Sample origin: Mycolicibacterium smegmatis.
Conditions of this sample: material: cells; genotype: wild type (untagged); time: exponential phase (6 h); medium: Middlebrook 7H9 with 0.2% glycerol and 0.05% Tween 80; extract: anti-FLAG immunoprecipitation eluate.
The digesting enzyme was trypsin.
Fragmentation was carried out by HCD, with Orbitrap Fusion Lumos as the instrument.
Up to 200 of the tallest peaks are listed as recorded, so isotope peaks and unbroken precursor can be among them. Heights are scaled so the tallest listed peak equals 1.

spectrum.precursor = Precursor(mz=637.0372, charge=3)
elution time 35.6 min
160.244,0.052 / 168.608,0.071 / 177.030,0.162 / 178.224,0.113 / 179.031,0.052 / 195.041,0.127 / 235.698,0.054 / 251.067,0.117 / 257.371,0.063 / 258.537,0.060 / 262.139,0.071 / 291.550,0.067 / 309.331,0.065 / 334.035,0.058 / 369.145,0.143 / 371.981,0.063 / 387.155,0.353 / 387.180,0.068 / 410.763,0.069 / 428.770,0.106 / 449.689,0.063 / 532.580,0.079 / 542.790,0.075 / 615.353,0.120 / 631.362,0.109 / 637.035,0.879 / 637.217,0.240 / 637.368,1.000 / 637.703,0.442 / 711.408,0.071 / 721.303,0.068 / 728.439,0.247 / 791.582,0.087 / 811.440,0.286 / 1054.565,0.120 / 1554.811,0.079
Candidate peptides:
1) LNRQLADIEKLQVNVR (90%)
PTMs: none
Formula: C82H145N27O25
Monoisotopic mass: 1908.0905 Da
Precursor mass error: -0.4 ppm
Intensity explained: 55%
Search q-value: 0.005
Protein match: 35 kDa protein (MSMEG_2695, A0QVU2)
Species: Mycolicibacterium smegmatis
Precursor neutral mass: 1908.090 Da
Marked peaks: p(3+) isotope 637.368 | p(3+) 637.035 | p(3+) 2nd isotope 637.703 | b7 811.440 | y6 728.439 | y5 615.353 | p-NH3(3+) 631.362 | y7(2+) 428.770 | y6-NH3 711.408